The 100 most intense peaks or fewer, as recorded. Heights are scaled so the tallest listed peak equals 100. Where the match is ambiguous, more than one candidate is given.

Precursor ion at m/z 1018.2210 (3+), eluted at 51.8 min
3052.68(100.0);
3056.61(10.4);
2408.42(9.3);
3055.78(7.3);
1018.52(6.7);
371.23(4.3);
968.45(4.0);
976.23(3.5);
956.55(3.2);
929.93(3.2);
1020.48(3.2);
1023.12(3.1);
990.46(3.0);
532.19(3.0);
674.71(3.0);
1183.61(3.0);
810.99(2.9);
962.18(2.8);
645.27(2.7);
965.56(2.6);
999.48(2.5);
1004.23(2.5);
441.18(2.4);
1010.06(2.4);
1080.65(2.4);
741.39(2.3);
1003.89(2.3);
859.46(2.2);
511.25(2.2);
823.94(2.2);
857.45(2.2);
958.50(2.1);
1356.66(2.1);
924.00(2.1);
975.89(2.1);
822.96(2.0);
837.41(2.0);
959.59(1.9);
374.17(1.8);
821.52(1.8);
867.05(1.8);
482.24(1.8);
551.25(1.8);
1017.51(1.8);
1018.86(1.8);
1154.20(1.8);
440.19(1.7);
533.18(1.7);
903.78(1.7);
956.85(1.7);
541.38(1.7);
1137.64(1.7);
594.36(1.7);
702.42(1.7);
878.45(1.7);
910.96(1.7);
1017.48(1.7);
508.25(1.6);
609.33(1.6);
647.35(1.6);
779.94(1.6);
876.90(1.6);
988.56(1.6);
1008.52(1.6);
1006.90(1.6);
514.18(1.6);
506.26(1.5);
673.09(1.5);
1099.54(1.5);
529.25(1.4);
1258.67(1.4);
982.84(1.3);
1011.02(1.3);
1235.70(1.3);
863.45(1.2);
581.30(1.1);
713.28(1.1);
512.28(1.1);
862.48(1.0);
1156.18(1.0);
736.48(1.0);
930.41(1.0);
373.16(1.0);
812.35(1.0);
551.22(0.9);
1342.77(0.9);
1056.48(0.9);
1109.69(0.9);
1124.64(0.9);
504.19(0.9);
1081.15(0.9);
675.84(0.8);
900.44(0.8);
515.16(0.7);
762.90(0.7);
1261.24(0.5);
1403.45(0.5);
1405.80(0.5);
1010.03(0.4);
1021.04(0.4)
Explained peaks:
y16²⁺ 867.05
y19²⁺ +QLA 1023.12
y20²⁺ +D 1080.65
y21²⁺ +F 1154.20
y22 +T 2408.42
y23²⁺ +L 1261.24
b5 532.19
b6 +L 645.27
b5-H2O 514.18
p 3052.68
y20²⁺ M+1 1081.15
Putative IDs:
- AGGE(cam)C(cam)LTFDQLALRAPLGQNTVLLRGPK (prob. 15%)
- (cam)-AGGEC(cam)LTFDQLALRAPLGQNTVLLRGPK (prob. 15%)
- none of these (prob. 70%)

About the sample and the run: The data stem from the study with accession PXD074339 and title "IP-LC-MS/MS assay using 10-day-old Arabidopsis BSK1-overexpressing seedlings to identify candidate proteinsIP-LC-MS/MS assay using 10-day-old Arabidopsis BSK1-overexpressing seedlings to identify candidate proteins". Species of origin: Arabidopsis thaliana. The sample: material: seedlings; time: 10 days; extract: anti-GFP immunoprecipitation. enzyme=trypsin. Acquisition details: instrument timsTOF Pro, fragmentation CID.